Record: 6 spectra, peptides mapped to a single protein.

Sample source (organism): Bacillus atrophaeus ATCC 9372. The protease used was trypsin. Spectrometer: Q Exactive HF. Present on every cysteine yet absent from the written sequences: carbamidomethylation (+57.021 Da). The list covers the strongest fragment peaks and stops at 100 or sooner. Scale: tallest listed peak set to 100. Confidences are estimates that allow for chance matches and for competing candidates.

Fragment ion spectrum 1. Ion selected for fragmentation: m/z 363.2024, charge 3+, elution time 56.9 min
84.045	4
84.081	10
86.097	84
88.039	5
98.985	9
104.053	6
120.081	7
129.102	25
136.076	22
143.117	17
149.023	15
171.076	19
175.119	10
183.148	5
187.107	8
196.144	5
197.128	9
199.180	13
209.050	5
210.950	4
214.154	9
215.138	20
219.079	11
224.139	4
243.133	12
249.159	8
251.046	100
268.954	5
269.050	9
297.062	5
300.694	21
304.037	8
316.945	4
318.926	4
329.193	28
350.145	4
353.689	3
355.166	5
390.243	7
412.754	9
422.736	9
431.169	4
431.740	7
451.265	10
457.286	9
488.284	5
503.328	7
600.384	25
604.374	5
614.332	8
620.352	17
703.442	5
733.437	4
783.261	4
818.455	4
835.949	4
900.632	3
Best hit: DMQLPLSKR [fairly confident, 95%]
Annotation: 84.045: immonium Q-NH3; 84.081: immonium K-NH3; 86.097: immonium L/I; 88.039: a1+; 104.053: immonium M; 175.119: y1+; 219.079: a2+; 300.694: y5++; 390.243: y3+; 412.754: y7-NH3++; 503.328: y4+; 600.384: y5+
Looks chimeric with: LLEIYKPGR [z=3] - 329.193: y3+; 457.286: y4+; 620.352: y5+; 733.437: y6+

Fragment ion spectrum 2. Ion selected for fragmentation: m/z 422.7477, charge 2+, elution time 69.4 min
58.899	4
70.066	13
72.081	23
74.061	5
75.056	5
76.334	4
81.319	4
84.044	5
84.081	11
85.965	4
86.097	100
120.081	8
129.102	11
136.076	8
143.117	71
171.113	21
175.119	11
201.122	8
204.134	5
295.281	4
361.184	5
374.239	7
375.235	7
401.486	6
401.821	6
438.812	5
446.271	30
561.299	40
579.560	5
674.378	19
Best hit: GIIDASLR [confident, 99%]
Annotation: 86.097: immonium L/I; 143.117: a2+; 171.113: b2+; 175.119: y1+; 201.122: internal SL; 375.235: y3+; 446.271: y4+; 561.299: y5+; 674.378: y6+

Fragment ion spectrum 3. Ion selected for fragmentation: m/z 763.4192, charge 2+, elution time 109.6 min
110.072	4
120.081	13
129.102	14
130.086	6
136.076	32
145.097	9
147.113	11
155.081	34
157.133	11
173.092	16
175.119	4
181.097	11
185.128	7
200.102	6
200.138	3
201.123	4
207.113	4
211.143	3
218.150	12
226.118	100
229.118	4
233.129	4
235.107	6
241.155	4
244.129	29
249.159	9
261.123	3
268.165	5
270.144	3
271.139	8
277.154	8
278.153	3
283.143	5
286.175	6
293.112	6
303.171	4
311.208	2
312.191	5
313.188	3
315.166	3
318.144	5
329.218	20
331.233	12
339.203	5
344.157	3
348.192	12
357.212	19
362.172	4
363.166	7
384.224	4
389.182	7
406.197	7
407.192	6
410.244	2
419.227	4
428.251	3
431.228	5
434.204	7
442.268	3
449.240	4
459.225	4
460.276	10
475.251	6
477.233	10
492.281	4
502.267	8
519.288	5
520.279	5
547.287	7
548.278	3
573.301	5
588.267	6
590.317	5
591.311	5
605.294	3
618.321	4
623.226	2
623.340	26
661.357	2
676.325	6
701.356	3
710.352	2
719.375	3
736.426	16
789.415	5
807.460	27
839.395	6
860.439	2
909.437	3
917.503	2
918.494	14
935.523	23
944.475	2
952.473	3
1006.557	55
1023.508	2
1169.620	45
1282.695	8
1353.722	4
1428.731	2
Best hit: ATALYAQAIYELAK [confident, 99%]
Annotation: 129.102: y1-H2O+; 130.086: y1-NH3+; 136.076: immonium Y; 145.097: a2+; 147.113: y1+; 155.081: b2-H2O+; 157.133: internal AL-CO; 173.092: b2+; 185.128: internal AL; 200.102: internal AQ; 200.138: y2-H2O+; 201.123: y2-NH3+; 207.113: internal YA-CO; 218.150: y2+; 226.118: b3-H2O+; 235.107: internal YA; 244.129: b3+; 249.159: internal LY-CO; 268.165: internal TAL-H2O; 271.139: internal AQA; 277.154: internal LY; 286.175: internal TAL; 293.112: internal YE; 313.188: internal QAI; 329.218: a4+; 331.233: y3+; 339.203: b4-H2O+; 348.192: internal ALY; 357.212: b4+; 363.166: internal YAQ; 384.224: internal AQAI; 406.197: internal IYE; 419.227: internal ALYA; 434.204: internal YAQA; 442.268: y4-H2O+; 449.240: internal TALY; 460.276: y4+; 477.233: internal AIYE; 492.281: a5+; 502.267: b5-H2O+; 520.279: b5+; 573.301: b6-H2O+; 591.311: b6+; 623.340: y5+; 701.356: b7-H2O+; 719.375: b7+; 736.426: y6+; 807.460: y7+; 917.503: y8-H2O+; 918.494: y8-NH3+; 935.523: y8+; 1006.557: y9+; 1169.620: y10+; 1282.695: y11+

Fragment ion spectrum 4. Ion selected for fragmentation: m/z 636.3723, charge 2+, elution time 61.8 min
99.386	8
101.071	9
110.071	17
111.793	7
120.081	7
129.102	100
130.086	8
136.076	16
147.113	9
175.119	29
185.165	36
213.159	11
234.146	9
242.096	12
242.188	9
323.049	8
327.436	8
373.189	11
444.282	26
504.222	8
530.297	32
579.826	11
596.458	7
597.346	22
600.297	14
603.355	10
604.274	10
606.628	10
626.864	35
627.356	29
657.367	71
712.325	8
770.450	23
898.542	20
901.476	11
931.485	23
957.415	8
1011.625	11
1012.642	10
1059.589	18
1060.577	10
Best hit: IVKDMQLPLSK [confident, 99%]
Annotation: 101.071: immonium Q; 129.102: y1-H2O+; 130.086: y1-NH3+; 147.113: y1+; 185.165: a2+; 213.159: b2+; 234.146: y2+; 373.189: internal MQL; 444.282: y4+; 530.297: y9++; 579.826: y10++; 627.356: precursor-H2O++; 931.485: y8+; 1059.589: y9+

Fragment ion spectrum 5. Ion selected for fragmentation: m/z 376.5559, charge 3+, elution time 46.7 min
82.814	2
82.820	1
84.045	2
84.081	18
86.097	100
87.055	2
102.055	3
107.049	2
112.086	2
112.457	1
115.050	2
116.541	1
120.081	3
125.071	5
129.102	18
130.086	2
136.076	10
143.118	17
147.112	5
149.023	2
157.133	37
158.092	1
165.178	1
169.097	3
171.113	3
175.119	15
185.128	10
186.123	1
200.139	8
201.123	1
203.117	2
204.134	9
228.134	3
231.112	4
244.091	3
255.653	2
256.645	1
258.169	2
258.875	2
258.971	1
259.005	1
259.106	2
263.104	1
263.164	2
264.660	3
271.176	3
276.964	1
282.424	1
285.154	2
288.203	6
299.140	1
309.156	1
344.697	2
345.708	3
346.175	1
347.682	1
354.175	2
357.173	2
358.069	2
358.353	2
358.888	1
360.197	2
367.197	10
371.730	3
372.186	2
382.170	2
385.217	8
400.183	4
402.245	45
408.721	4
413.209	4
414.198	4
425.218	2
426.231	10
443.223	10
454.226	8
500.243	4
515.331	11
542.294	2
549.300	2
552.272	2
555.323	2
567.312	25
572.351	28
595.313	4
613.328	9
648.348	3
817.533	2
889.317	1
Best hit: AKGGELGINIR [confident, 99%]
Annotation: 84.045: immonium E-H2O; 84.081: immonium K-NH3; 86.097: immonium L/I; 87.055: immonium N; 102.055: immonium E; 112.086: immonium R-NH3; 115.050: internal GG; 120.081: b3-H2O++; 143.118: internal LG-CO; 158.092: y1-NH3+; 171.113: internal LG; 175.119: y1+; 186.123: internal KG; 200.139: b2+; 228.134: internal IN; 244.091: internal GGE; 258.169: y4++; 271.176: y2-NH3+; 285.154: internal GIN; 288.203: y2+; 372.186: internal KGGE; 385.217: y3-NH3+; 402.245: y3+; 425.218: b5-H2O+; 443.223: b5+; 515.331: y4+; 555.323: y5-NH3+; 572.351: y5+; 595.313: b7-H2O+; 613.328: b7+

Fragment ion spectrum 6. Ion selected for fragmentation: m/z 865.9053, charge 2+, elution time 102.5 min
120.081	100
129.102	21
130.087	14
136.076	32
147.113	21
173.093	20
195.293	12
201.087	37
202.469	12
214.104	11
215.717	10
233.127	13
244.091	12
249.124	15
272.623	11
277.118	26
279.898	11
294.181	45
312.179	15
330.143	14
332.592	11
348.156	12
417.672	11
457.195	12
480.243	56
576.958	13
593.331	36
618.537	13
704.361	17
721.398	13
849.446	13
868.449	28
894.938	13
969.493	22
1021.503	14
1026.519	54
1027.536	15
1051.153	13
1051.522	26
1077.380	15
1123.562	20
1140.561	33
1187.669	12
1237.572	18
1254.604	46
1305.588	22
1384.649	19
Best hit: EAFENNGTFQLGEFK [confident, 99%]
Annotation: 120.081: immonium F; 129.102: y1-H2O+; 130.087: y1-NH3+; 147.113: y1+; 173.093: a2+; 201.087: b2+; 244.091: internal EN; 249.124: internal TF; 277.118: internal FE; 294.181: y2+; 330.143: b3-H2O+; 348.156: b3+; 480.243: y4+; 593.331: y5+; 704.361: y6-NH3+; 721.398: y6+; 868.449: y7+; 969.493: y8+; 1026.519: y9+; 1123.562: y10-NH3+; 1140.561: y10+; 1237.572: y11-NH3+; 1254.604: y11+

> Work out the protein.
Dipeptidase PepV (BATR1942_12795, A0ABN3ZEQ4).

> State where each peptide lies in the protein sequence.
IVKDMQLPLSK (130-140), DMQLPLSKR (133-141), GIIDASLR (185-192), AKGGELGINIR (339-349), EAFENNGTFQLGEFK (361-375), ATALYAQAIYELAK (450-463).

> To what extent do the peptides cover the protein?
60 of 463 amino acid residues (13%).